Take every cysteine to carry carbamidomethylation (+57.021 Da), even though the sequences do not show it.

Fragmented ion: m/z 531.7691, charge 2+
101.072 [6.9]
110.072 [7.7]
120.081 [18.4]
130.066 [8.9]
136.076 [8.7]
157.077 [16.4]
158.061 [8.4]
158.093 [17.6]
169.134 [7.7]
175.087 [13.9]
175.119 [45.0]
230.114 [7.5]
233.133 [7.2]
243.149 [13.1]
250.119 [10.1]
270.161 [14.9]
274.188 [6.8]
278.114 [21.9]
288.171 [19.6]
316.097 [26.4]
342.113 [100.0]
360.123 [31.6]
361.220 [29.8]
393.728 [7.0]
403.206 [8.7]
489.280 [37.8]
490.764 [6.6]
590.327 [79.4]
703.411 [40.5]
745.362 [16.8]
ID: [Gln->pyro-Glu]-QTM[Oxidation]LTQSVR 0.99
Precursor mass error: +5.7 ppm; Bonds covered: 6 of 8; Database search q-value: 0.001; From protein: Cartilage intermediate layer protein 1 (CILP, O75339); Taxon: Homo sapiens; Measured neutral mass: 1061.524 Da; Order not fixed by the main ion series: Q1-M3
What each peak is: 101.072: imm(Q), 158.093: y1-NH3, 175.119: y1, 230.114: int TQ, 274.188: y2, 342.113: b3-H2O, 360.123: b3, 361.220: y3, 489.280: y4, 590.327: y5, 703.411: y6

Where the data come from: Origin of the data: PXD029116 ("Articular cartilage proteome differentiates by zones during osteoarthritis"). Sample from Homo sapiens. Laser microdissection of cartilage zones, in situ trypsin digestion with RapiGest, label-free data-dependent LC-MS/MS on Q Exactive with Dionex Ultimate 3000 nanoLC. Conditions of this sample: material: articular cartilage; extract: deep zone. The peptides result from digestion with trypsin. The experiment used Q Exactive as its mass spectrometer.